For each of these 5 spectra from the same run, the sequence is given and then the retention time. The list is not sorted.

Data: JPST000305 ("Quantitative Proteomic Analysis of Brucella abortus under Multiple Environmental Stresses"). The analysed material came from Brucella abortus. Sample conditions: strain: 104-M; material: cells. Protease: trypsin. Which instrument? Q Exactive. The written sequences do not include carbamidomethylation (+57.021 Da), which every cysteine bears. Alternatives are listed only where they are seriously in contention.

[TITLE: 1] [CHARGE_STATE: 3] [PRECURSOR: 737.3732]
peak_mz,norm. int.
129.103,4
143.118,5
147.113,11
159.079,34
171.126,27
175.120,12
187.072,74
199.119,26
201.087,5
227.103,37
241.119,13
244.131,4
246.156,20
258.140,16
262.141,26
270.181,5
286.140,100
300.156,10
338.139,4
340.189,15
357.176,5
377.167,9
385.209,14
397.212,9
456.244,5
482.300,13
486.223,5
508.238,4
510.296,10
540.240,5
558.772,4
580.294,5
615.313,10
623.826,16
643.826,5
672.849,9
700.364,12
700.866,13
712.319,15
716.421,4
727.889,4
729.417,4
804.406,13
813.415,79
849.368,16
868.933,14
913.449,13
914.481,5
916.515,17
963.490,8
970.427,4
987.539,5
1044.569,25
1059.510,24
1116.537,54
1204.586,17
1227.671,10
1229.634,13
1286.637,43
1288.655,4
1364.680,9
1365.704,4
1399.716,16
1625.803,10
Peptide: DAVVAEPELGLGPLHTAYDDK [99%]
Fragment ions:
147.11: y1 +K
262.14: y2 +D
377.17: y3 +D
540.24: y4 +Y
712.32: y6 +TA
849.37: y7 +H
1059.51: y9 +PL
1116.54: y10 +G
558.77: y10 2+
1229.63: y11 +L
615.31: y11 2+
1286.64: y12 +G
643.83: y12 2+
1399.72: y13 +L
700.36: y13 2+
1625.80: y15 +PE
813.42: y15 2+
913.45: y17 2+ +AE
187.07: b2 +DA
286.14: b3 +V
385.21: b4 +V
456.24: b5 +A
129.10: y1-H2O
244.13: y2-H2O
804.41: y15-H2O 2+
868.93: y16-H2O 2+
963.49: b10-H2O
159.08: a2
201.09: internal-AE
227.10: internal-EP
270.18: internal-AVV
300.16: internal-VAE
340.19: internal-PEL
397.21: internal-VAEP
510.30: internal-PELGL
700.87: y13 2+ iso1
Recorded at 57.6 min

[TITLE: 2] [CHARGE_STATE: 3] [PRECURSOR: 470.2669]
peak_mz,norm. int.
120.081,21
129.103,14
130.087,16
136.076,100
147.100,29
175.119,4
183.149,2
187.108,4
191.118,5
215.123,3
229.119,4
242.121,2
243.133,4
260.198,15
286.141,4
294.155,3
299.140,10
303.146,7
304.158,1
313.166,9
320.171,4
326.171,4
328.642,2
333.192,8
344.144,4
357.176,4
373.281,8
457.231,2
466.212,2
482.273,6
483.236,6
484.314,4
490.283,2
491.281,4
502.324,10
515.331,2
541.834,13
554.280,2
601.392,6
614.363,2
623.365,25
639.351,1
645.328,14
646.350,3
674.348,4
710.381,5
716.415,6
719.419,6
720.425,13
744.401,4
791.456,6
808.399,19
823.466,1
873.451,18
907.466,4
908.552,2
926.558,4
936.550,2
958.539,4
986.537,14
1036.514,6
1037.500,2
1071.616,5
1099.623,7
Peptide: YYRPLDVELLK [99%]
Fragment ions:
260.20: y2 +LK
373.28: y3 +L
502.32: y4 +E
601.39: y5 +V
716.42: y6 +D
926.56: y8 +PL
541.83: y9 2+ +R
623.37: y10 2+ +Y
483.24: b3 +YYR
242.12: b3 2+
808.40: b6 +PLD
907.47: b7 +V
1036.51: b8 +E
129.10: y1-H2O
130.09: y1-NH3
484.31: y4-H2O
908.55: y8-H2O
614.36: y10-H2O 2+
466.21: b3-NH3
299.14: a2
229.12: internal-LD
243.13: internal-EL
320.17: internal-YR
326.17: internal-PLD
344.14: internal-DVE
457.23: internal-LDVE
482.27: internal-RPLD
554.28: internal-PLDVE
136.08: imm(Y)
Recorded at 53.4 min

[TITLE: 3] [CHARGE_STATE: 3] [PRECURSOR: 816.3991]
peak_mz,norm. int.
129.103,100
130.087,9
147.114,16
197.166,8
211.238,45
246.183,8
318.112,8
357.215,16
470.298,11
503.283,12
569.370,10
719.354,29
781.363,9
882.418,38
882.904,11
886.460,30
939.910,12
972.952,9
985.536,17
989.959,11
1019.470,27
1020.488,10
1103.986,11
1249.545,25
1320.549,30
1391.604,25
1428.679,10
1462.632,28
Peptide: KLDLVDAMVAAADDHYTDEQVK [99%]
Fragment ions:
147.11: y1 +K
246.18: y2 +V
503.28: y4 +EQ
719.35: y6 +TD
882.42: y7 +Y
1019.47: y8 +H
1249.55: y10 +DD
1320.55: y11 +A
1391.60: y12 +A
1462.63: y13 +A
781.36: y14 2+ +V
939.91: y17 2+ +DAM
357.22: b3 +KLD
470.30: b4 +L
569.37: b5 +V
886.46: b8 +DAM
985.54: b9 +V
1428.68: b14
972.95: b18 2+
129.10: y1-H2O
130.09: y1-NH3
318.11: internal-DAM
Recorded at 65.6 min

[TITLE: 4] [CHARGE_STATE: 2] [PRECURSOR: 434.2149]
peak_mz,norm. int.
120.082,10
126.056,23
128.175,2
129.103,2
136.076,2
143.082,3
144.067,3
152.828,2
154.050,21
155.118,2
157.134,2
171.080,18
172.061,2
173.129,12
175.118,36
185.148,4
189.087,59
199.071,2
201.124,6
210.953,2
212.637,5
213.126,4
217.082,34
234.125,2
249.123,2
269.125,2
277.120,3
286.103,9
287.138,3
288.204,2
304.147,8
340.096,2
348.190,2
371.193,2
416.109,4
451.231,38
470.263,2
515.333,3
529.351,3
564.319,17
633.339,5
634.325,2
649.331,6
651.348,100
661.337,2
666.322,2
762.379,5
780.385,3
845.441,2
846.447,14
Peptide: SESIFER [99%]
Fragment ions:
175.12: y1 +R
451.23: y3 +FE
564.32: y4 +I
651.35: y5 +S
780.39: y6 +E
217.08: b2 +SE
287.14: y2-NH3
633.34: y5-H2O
634.33: y5-NH3
762.38: y6-H2O
199.07: b2-H2O
286.10: b3-H2O
189.09: a2
173.13: internal-SI-CO
201.12: internal-SI
249.12: internal-FE-CO
277.12: internal-FE
348.19: internal-SIF
120.08: imm(F)
Recorded at 33.6 min

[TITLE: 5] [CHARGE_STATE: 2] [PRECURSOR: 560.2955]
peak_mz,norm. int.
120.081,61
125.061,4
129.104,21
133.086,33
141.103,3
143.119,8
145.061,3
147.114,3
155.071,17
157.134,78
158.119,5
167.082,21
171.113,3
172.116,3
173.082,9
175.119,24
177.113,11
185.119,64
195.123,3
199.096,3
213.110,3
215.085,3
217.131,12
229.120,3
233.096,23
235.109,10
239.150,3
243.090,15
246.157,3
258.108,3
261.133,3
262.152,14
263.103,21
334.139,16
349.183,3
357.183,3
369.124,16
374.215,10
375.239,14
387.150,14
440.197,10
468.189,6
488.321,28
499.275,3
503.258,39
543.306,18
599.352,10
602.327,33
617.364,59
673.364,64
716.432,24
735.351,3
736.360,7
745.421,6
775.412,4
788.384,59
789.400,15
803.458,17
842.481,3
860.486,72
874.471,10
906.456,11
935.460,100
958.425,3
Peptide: AIFDAVEQAR [99%]
Fragment ions:
175.12: y1 +R
246.16: y2 +A
374.22: y3 +Q
503.26: y4 +E
602.33: y5 +V
673.36: y6 +A
788.38: y7 +D
935.46: y8 +F
157.13: a2
143.12: internal-AV-CO
171.11: internal-AV
229.12: internal-VE
235.11: internal-FD-CO
258.11: internal-EQ
263.10: internal-FD
334.14: internal-FDA
120.08: imm(F)
Looks chimeric with: EMGSVELLSR, charge 2, m/z 560.79; its peaks: y2 262.15, y3 375.24, y4 488.32, y5 617.36, y6 716.43, y8 860.49
Recorded at 45.6 min